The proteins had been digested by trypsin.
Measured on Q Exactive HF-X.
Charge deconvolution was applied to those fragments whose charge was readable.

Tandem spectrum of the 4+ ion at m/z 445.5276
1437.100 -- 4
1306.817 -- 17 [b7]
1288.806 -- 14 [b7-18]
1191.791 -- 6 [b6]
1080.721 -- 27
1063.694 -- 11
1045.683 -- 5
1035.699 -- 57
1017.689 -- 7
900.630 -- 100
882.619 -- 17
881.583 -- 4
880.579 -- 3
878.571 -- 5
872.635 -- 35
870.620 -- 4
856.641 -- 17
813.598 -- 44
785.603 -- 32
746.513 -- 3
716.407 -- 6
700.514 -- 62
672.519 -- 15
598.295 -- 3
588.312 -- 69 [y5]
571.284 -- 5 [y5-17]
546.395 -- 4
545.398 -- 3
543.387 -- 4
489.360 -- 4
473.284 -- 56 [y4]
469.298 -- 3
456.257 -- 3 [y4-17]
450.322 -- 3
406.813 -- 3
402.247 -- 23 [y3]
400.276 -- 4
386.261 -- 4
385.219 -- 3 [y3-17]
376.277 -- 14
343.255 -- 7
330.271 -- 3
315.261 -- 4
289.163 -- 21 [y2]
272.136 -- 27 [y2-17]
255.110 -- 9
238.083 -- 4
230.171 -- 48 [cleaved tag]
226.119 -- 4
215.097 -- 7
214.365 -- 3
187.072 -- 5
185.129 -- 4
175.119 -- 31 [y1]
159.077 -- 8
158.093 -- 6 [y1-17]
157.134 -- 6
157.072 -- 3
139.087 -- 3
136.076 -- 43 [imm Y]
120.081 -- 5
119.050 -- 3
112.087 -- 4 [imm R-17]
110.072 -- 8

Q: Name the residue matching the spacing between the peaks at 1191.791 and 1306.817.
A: Subtraction gives 115.026, which matches the residue mass of aspartate (D) (115.027).

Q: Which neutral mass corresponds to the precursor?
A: Applying (m/z − 1.00728) × 4 yields 1778.081 Da.

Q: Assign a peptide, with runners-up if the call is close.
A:
1) LK(+229.16)ISYK(+229.16)DAINR [0.99]

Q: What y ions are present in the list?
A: y1, y2, y3, y4 and y5.